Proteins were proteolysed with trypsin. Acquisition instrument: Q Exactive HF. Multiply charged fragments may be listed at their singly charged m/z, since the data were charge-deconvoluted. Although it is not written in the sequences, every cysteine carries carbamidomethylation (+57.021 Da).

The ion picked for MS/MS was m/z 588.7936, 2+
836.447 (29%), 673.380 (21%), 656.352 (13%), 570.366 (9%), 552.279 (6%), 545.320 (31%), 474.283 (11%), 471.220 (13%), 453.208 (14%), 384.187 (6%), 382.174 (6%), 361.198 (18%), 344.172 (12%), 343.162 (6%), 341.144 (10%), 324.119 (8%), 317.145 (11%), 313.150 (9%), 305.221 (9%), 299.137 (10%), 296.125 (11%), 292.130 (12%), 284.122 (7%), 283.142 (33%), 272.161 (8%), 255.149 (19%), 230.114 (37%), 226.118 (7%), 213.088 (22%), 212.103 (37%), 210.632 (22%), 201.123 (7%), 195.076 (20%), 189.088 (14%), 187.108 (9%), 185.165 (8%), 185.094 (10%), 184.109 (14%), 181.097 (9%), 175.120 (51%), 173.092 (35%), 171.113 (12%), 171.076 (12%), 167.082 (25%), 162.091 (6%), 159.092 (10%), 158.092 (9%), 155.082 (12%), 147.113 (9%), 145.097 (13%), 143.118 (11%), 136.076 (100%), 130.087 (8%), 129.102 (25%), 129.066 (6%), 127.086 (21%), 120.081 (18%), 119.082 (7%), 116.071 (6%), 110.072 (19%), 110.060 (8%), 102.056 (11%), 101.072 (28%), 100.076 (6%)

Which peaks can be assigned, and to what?
imm Q	101.072
imm E	102.056
a1	127.086
imm Y	136.076
b1	155.082
y1-NH3	158.092
imm W	159.092
y1	175.120
a2	184.109
b2-NH3	195.076
b2	212.103
internal YQ	292.130
a3	313.150
b3-NH3	324.119
b3	341.144
y2-NH3	344.172
y2	361.198
y3	474.283
y4	545.320
y5-NH3	656.352
y5	673.380
y6	836.447

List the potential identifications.
(+26)-QGEYQALWR, probability 0.85; or something unlisted, probability 0.15

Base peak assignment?
Identity of m/z 136.076: imm Y - the immonium ion of tyrosine.